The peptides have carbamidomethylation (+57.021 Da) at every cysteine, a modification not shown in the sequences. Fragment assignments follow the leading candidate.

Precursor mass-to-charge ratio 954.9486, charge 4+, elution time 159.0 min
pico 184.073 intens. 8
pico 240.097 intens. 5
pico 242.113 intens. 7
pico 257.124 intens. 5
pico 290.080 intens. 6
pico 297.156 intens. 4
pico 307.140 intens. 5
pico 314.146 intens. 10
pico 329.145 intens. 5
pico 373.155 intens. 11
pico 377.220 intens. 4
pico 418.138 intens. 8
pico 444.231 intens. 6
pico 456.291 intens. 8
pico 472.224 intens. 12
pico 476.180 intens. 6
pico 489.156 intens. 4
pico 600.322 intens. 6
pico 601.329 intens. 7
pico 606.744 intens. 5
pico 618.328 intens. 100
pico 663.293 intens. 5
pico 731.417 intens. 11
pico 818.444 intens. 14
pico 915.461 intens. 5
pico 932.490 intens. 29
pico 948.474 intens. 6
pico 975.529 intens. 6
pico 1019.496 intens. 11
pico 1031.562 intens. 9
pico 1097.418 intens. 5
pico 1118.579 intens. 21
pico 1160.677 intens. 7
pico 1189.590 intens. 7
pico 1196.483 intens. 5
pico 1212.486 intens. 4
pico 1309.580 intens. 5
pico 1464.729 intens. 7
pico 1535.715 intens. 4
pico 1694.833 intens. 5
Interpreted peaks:
377.22 y3 +MVK
618.33 y6 +PGS
731.42 y7 +L
818.44 y8 +S
932.49 y9 +N
1031.56 y10 +V
1118.58 y11 +S
1535.72 y14 +CEQ
489.16 b5
1097.42 b11
1196.48 b12 +V
1309.58 b13 +L
600.32 y6-18
915.46 y9-17
242.11 PGS internal
290.08 CE internal
329.15 QEA internal
373.16 PGSM internal
418.14 CEQ internal
472.22 PGSMV internal
476.18 AM(ox)QE internal
Likeliest peptide: GSDNDASMTAFVLIAM(ox)QEASLLCEQSVNSLPGSMVK
How sure: likely, 70%
Other candidates: GSDNDASM(ox)TAFVLIAMQEASLLCEQSVNSLPGSMVK, long shot, 20%
Localization is not certain.

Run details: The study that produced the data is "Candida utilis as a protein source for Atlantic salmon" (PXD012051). Source species: Salmo salar. Conditions of this sample: material: blood plasma. enzyme=trypsin. The measurements were made on Q Exactive.